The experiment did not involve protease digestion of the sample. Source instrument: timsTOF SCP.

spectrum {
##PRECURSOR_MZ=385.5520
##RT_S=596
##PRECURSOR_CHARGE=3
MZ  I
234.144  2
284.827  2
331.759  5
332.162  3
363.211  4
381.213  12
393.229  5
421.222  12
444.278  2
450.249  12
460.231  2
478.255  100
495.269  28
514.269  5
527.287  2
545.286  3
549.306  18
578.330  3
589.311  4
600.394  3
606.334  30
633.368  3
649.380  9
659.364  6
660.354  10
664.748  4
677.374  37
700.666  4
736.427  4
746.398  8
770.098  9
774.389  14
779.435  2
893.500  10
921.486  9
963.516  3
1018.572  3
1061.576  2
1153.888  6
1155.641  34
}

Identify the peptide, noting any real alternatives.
{"RTYGKAPFSK": "99%"}

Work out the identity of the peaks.
234.14 y2, 381.21 y3, 549.31 y5, 421.22 b3, 478.26 b4, 606.33 b5, 677.37 b6, 921.49 b8, 363.21 y3-H2O, 460.23 b4-H2O, 589.31 b5-NH3, 659.36 b6-H2O, 660.35 b6-NH3, 393.23 a3, 450.25 a4, 649.38 a6, 893.50 a8, 332.16 int PFS

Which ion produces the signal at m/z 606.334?
The signal at m/z 606.334 corresponds to b5, namely the first 5 residues (RTYGK), charge 1+.

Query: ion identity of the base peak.
m/z 478.255: b4, the first 4 residues (RTYG), charge 1+.

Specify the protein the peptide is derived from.
Bromodomain and WD repeat-containing protein 1 (BRWD1, Q9NSI6), residues 2102 to 2111.